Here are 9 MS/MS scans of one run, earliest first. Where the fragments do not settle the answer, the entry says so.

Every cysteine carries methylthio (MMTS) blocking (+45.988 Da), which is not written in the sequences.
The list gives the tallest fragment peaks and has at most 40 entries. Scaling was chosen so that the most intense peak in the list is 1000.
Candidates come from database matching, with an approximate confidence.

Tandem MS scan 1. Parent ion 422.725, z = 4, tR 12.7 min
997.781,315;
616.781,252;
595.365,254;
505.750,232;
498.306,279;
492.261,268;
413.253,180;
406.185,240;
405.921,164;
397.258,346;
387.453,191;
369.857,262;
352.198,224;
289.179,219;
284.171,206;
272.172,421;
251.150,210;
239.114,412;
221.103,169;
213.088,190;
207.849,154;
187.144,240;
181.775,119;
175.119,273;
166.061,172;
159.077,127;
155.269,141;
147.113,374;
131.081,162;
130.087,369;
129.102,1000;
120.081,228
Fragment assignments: y1-H2O at 129.102 | b2 at 239.114 | y1 at 147.113 | y1-NH3 at 130.087 | y3 at 397.258 | y4 at 498.306 | b5-H2O at 492.261 | y5 at 595.365 | b3 at 352.198 | y5-H2O++ at 289.179 | y2 at 284.171 | b2-H2O at 221.103
Candidate: HTITGPKDENPTLHK (very strong)
PTMs: none
Theoretical neutral mass: 1686.8689 Da
Share of listed intensity explained: 49%
Backbone bonds with an ion: 7 of 14
Neutral mass: 1686.871 Da

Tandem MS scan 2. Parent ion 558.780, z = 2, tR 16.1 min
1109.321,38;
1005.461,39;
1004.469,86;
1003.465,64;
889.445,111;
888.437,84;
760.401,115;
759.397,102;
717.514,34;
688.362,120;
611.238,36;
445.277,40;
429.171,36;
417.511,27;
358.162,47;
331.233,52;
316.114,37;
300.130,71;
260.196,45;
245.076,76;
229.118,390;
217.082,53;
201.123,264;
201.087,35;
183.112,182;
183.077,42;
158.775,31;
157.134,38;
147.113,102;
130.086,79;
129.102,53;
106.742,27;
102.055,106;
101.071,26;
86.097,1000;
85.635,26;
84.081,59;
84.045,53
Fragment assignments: immonium L/I at 86.097 | b2 at 229.118 | a2 at 201.123 | y6 at 688.362 | immonium E at 102.055 | y7 at 759.397 | y1 at 147.113 | y8 at 888.437 | y1-NH3 at 130.086 | int DE at 245.076 | int NNA at 300.130 | y9 at 1003.465 | immonium K-NH3 at 84.081 | int DE-CO at 217.082 | immonium E-H2O at 84.045 | y1-H2O at 129.102 | y3 at 331.233 | b3 at 358.162 | y2 at 260.196 | int EA-H2O at 183.077 | y4 at 445.277 | int DEA at 316.114 | int AENN at 429.171 | int EA at 201.087
Candidate: LDEAENNALK (very strong)
PTMs: none
Theoretical neutral mass: 1115.5459 Da
Share of listed intensity explained: 79%
Backbone bonds with an ion: 8 of 9
Protein: Myosin heavy chain, muscle-like (LOC103512418, A0A3Q0IZQ4)
Neutral mass: 1115.545 Da

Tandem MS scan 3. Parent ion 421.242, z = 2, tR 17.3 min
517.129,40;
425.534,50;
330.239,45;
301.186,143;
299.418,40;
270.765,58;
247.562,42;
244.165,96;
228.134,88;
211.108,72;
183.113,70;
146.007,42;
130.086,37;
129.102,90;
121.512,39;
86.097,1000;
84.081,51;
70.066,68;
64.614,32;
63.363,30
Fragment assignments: immonium L/I at 86.097 | y2 at 244.165 | y1-H2O at 129.102 | b2 at 228.134 | b2-NH3 at 211.108 | immonium P at 70.066 | immonium K-NH3 at 84.081 | y1-NH3 at 130.086
Candidate: LNQLEPK (moderate)
Neutral mass: 840.469 Da

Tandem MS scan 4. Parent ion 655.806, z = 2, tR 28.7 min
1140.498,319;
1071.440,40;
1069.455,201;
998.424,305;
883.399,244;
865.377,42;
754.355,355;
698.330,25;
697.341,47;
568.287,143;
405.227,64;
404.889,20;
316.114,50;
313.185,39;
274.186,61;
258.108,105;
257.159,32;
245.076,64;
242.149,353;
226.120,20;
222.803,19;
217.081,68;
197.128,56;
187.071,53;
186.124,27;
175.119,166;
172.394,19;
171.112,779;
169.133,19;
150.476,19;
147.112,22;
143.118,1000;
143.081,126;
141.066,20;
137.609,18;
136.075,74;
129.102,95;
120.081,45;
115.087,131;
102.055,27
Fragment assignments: a2 at 143.118 | b2 at 171.112 | y6 at 754.355 | b3 at 242.149 | y10 at 1140.498 | y8 at 998.424 | y7 at 883.399 | y9 at 1069.455 | y1 at 175.119 | y4 at 568.287 | int AA-CO at 115.087 | int AA at 143.081 | int AAD at 258.108 | immonium Y at 136.075 | int DE-CO at 217.081 | int DE at 245.076 | y3 at 405.227 | y2 at 274.186 | int AD at 187.071 | int ADE at 316.114 | y5 at 697.341 | y7-H2O at 865.377 | b4 at 313.185 | y2-NH3 at 257.159 | immonium E at 102.055
Candidate: AVAADEGEYMVR (very strong)
PTMs: none
Theoretical neutral mass: 1309.5973 Da
Share of listed intensity explained: 91%
Backbone bonds with an ion: 10 of 11
Protein: LOW QUALITY PROTEIN: titin (LOC103524768, A0A3Q0IN52)
Neutral mass: 1309.597 Da

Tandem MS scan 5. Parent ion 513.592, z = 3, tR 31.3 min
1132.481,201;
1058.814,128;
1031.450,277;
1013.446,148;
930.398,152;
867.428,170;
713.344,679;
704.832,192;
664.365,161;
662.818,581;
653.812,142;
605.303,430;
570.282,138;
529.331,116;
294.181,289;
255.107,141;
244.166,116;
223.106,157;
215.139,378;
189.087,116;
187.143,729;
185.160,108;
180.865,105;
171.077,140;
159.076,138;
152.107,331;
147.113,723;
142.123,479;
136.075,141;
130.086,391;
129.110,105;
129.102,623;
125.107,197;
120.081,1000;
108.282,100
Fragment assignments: immonium F at 120.081 | a2 at 187.143 | y1 at 147.113 | y12++ at 713.344 | y1-H2O at 129.102 | y11++ at 662.818 | y10++ at 605.303 | y1-NH3 at 130.086 | b2 at 215.139 | y2 at 294.181 | y12-NH3++ at 704.832 | y7 at 867.428 | y11-H2O++ at 653.812
Candidate: LTDADRPNFNTFK (very strong)
PTMs: none
Theoretical neutral mass: 1537.7525 Da
Share of listed intensity explained: 63%
Backbone bonds with an ion: 6 of 12
Protein: ATP synthase subunit d, mitochondrial (LOC103510015, Q0PXU6)
Neutral mass: 1537.754 Da

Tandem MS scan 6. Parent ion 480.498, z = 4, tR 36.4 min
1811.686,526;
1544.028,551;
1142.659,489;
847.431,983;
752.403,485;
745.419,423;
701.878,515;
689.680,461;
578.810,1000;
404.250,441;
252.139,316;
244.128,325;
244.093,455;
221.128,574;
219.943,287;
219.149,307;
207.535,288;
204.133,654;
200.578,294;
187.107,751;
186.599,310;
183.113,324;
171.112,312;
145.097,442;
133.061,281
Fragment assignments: y10++ at 578.810 | y2-NH3 at 187.107 | y2 at 204.133 | y12++ at 701.878 | y13++ at 752.403 | a2 at 145.097
Candidate: ATDQTFVDKLM(ox)AQHLGK (strong)
PTMs: oxidation on M11
Theoretical neutral mass: 1917.9618 Da
Share of listed intensity explained: 33%
Backbone bonds with an ion: 4 of 16
Protein: Myosin heavy chain, muscle-like isoform X2 (LOC103524328, A0A3Q0JLG5)
Neutral mass: 1917.963 Da

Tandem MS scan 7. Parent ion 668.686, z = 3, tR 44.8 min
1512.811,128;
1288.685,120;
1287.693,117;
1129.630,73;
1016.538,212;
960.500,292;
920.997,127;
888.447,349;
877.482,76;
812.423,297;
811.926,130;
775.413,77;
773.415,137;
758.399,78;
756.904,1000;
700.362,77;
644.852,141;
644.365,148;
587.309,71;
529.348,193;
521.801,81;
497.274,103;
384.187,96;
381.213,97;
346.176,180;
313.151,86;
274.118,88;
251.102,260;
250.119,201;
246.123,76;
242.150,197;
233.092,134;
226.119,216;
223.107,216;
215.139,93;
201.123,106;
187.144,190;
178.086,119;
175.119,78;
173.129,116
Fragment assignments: y13++ at 756.904 | y7 at 888.447 | y14-NH3++ at 812.423 | b2 at 251.102 | int QP at 226.119 | a2 at 223.107 | y8 at 1016.538 | int LQ at 242.150 | y4 at 529.348 | b3-H2O at 346.176 | y5 at 644.365 | y6 at 773.415 | b2-H2O at 233.092 | y14-H2O++ at 811.926 | y13 at 1512.811 | y16++ at 920.997 | y11 13C at 1288.685 | y11 at 1287.693 | int SL-CO at 173.129 | int SL at 201.123 | int PQSAL at 497.274 | int PQSA at 384.187 | int PQS at 313.151 | y1 at 175.119 | y15++ at 877.482 | y9 at 1129.630
Candidate: YSLQPQSALKDEDLQLR (very strong)
PTMs: none
Theoretical neutral mass: 2003.0324 Da
Share of listed intensity explained: 74%
Backbone bonds with an ion: 11 of 16
Neutral mass: 2003.036 Da

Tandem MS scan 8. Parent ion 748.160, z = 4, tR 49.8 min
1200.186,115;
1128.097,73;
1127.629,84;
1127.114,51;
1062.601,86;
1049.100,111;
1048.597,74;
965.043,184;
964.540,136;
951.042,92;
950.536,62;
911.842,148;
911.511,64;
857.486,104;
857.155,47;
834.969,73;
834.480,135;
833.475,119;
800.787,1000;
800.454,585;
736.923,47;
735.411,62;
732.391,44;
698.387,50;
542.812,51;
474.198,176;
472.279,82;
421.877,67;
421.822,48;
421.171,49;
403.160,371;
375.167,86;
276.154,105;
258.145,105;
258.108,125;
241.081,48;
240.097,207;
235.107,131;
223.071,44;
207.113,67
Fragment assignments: y22+++ 13C at 800.787 | y22+++ at 800.454 | b3-H2O at 403.160 | b2-H2O at 240.097 | b4-H2O at 474.198 | y25+++ 13C at 911.842 | int YA at 235.107 | b2 at 258.108 | y23+++ at 833.475 | y22++ at 1200.186 | y2-H2O at 258.145 | y2 at 276.154 | y24+++ 13C at 857.486 | y17-NH3++ at 951.042 | y4 at 472.279 | int YA-CO at 207.113 | y25+++ at 911.511 | y17-H2O++ at 950.536 | y9++ at 542.812 | y12++ at 698.387 | b3 at 421.171 | b2-NH3 at 241.081 | y24+++ at 857.155 | y6 at 732.391
Candidate: EQYAVPVAVDRPVAVPVDRPVPYPVEK (strong)
PTMs: none
Theoretical neutral mass: 2988.6073 Da
Share of listed intensity explained: 74%
Backbone bonds with an ion: 9 of 26
Protein: Skin secretory protein xP2-like (LOC108252384, A0A1S4EBM6)
Neutral mass: 2988.611 Da

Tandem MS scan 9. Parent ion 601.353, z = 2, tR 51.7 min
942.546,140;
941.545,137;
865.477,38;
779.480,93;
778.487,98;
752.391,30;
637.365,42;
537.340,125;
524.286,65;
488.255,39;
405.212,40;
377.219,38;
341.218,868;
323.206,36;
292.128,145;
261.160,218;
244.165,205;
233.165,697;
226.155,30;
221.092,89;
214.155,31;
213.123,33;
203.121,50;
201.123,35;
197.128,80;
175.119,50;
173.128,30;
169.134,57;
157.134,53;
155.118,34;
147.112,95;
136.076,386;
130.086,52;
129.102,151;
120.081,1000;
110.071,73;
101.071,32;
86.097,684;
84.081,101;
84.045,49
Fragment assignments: immonium F at 120.081 | y3 at 341.218 | a2 at 233.165 | immonium L/I at 86.097 | immonium Y at 136.076 | b2 at 261.160 | y2 at 244.165 | y1-H2O at 129.102 | int YGA at 292.128 | y9 13C at 942.546 | y9 at 941.545 | y5 at 537.340 | immonium K-NH3 at 84.081 | y8 at 778.487 | y1 at 147.112 | int YG at 221.092 | int PV at 197.128 | int PV-CO at 169.134 | y1-NH3 at 130.086 | int LYGA at 405.212 | y3-H2O at 323.206 | y2-H2O at 226.155
Candidate: FLYGAIPVPPK (very strong)
PTMs: none
Theoretical neutral mass: 1200.6907 Da
Share of listed intensity explained: 87%
Backbone bonds with an ion: 6 of 10
Protein: LOW QUALITY PROTEIN: apolipophorins-like (LOC103505251, A0A3Q0IJI9)
Neutral mass: 1200.691 Da

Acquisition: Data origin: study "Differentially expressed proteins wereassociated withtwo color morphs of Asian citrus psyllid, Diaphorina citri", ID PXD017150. The sample under study is from Diaphorina citri. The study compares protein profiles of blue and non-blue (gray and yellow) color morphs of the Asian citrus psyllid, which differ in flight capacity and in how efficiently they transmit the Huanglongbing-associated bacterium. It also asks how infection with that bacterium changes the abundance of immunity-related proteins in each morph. Protein digestion was performed with trypsin. Measured on Q Exactive.